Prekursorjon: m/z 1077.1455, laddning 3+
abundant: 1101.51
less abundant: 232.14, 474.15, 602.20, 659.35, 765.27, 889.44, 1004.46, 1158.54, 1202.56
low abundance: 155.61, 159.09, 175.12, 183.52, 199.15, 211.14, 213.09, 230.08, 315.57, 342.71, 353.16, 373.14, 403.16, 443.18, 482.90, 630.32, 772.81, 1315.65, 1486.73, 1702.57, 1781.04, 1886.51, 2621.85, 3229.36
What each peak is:
175.12  y1
232.14  y2
659.35  y6
889.44  y8
1004.46  y9
1101.51  y10
1202.56  y11
1315.65  y12
230.08  b2
474.15  b4
602.20  b5
765.27  b6
213.09  int. PD
373.14  int. DEQ
403.16  int. WES
443.18  int. PDTE
159.09  Imm-W
Possible peptides:
* NDDEQYIWESSAGGTFNITPDTEGEQLGR | 90%
Formula: C137H201N37O54 | Precursor mass error: +0.8 ppm | Explained intensity: 72% | Bonds covered: 12 of 28 | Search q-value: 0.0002 | Organism: Madurella mycetomatis | Neutral mass: 3228.415 Da | Termini: one end was not made by the enzyme | Stretches of unproven order: N1-D2, D3-E4, I7-N17, T22-E23, G24-L27

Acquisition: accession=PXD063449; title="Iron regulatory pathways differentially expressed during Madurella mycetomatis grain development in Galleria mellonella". Origin (species): Madurella mycetomatis. Sample conditions: strain: MM55; material: mycelia; treatment: iron limitation; time: 7 days; medium: iron-deplete yeast nitrogen base with glucose and glutamine, pH 6.5; extract: SDS lysate, FASP tryptic digest. The digestion used trypsin. Note that the data were acquired on Q Exactive with HCD fragmentation.